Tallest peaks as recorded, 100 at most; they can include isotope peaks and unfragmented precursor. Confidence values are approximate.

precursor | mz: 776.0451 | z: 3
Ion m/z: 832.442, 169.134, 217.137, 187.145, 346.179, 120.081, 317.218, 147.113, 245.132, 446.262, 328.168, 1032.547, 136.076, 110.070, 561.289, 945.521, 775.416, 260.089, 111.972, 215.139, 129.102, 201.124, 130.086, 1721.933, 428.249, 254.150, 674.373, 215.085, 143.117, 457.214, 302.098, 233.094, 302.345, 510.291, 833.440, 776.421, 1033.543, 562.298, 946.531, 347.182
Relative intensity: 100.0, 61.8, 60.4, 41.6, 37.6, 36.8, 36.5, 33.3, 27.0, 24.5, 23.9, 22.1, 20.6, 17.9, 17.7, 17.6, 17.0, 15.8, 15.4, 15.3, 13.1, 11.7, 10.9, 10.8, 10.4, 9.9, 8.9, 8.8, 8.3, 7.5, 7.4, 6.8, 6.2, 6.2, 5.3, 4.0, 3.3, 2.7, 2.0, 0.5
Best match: IMTIETADSANM(ox)SIGTIDEGLK
Confidence: probable, 90%
Modified residues: oxidation on M12 | Monoisotopic mass: 2325.1080 Da | Share of listed intensity explained: 69% | Backbone bonds with an ion: 10 of 21 | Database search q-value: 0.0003 | Protein: Flagellin (TPE_2205, S6A8Z3) | Neutral mass: 2325.113 Da
Annotated peaks: y1-H2O (129.102), y1-NH3 (130.086), y1 (147.113), int TI-CO (187.145), int SI (201.124), int MT-H2O (215.085), int TI (215.139), a2 (217.137), int MT (233.094), b2 (245.132), int DEG (302.098), y3 (317.218), b3-H2O (328.168), b3 (346.179), b3 iso1 (347.182), y4-H2O (428.249), y4 (446.262), y5 (561.289), y6 (674.373), y8 (832.442), y8 iso1 (833.440), y9 (945.521), y9 iso1 (946.531), y10 (1032.547), y10 iso1 (1033.543)

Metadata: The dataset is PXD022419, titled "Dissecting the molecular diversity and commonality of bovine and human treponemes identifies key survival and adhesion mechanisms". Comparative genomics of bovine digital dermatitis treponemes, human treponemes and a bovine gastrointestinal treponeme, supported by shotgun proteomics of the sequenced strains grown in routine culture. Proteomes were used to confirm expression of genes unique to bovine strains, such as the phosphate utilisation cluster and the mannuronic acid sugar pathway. Digestion enzyme: trypsin. The data come from Q Exactive.